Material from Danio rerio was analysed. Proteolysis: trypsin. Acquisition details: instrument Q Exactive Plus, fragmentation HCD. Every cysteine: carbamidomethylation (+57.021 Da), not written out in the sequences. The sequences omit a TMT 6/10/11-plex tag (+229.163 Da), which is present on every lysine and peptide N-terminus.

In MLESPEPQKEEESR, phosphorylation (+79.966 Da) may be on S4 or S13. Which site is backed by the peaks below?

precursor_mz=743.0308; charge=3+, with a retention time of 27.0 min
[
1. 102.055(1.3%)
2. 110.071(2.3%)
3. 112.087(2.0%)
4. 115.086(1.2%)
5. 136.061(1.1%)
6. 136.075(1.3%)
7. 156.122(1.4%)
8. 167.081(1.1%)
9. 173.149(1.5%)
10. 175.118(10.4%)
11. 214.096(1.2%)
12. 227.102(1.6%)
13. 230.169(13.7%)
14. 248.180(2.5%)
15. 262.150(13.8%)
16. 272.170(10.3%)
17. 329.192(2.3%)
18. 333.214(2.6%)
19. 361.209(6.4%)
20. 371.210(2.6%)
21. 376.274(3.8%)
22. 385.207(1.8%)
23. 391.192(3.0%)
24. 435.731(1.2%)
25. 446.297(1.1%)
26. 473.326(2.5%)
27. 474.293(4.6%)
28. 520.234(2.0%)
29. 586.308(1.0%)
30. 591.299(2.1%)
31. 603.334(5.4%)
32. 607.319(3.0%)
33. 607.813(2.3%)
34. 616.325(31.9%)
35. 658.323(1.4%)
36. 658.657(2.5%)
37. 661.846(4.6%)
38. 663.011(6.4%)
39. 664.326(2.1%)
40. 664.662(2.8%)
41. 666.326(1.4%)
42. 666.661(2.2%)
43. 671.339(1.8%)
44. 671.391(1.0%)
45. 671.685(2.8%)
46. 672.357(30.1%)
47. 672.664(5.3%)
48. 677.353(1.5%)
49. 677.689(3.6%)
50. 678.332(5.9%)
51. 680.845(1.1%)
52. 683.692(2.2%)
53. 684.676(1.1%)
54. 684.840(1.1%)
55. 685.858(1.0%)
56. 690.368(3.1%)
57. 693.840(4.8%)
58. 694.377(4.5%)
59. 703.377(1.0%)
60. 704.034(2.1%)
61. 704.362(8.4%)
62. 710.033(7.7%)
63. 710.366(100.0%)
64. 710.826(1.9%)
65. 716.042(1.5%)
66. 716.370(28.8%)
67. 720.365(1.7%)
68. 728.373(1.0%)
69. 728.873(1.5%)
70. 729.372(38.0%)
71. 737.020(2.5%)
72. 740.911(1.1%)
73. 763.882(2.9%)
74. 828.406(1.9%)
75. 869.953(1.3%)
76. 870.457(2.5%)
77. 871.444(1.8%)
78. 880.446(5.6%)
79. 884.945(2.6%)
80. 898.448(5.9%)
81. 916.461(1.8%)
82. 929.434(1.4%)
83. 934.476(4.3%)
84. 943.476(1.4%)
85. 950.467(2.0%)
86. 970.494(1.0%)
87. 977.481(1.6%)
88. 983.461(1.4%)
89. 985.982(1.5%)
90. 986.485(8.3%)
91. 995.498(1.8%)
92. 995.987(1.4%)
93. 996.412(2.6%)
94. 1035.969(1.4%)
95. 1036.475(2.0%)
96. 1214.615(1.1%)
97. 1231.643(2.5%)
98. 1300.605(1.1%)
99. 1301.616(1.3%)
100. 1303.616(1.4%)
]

When tested against y2 at 262.150, y8²⁺ at 616.325 and y10²⁺ at 729.372, the placement at S4 holds and the placement at S13 does not. The modified site is S4, giving MLES(ph)PEPQKEEESR.

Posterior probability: 99%
What each peak is: [(102.055, "imm E"), (112.087, "imm R-NH3"), (175.118, "y1"), (227.102, "internal PE"), (230.169, "intact tag"), (262.150, "y2"), (333.214, "a1"), (361.209, "b1"), (391.192, "y3"), (446.297, "a2"), (474.293, "b2"), (520.234, "y4"), (603.334, "b3"), (607.319, "y8-H2O²⁺"), (607.813, "y8-NH3²⁺"), (616.325, "y8²⁺"), (672.357, "b4-H3PO4"), (680.845, "y9²⁺"), (710.366, "prec-H3PO4³⁺"), (720.365, "y10-H2O²⁺"), (729.372, "y10²⁺"), (737.020, "prec-H2O³⁺"), (740.911, "b9-H3PO4²⁺"), (763.882, "y11-H3PO4²⁺"), (828.406, "y12-H3PO4²⁺"), (869.953, "b11-H3PO4²⁺"), (870.457, "b11-H3PO4²⁺ isotope"), (884.945, "y13-H3PO4²⁺"), (898.448, "b6-H3PO4"), (934.476, "b12-H3PO4²⁺"), (970.494, "internal PQKEEE"), (983.461, "b12²⁺"), (995.498, "b7-H3PO4"), (1214.615, "y8-NH3"), (1231.643, "y8")]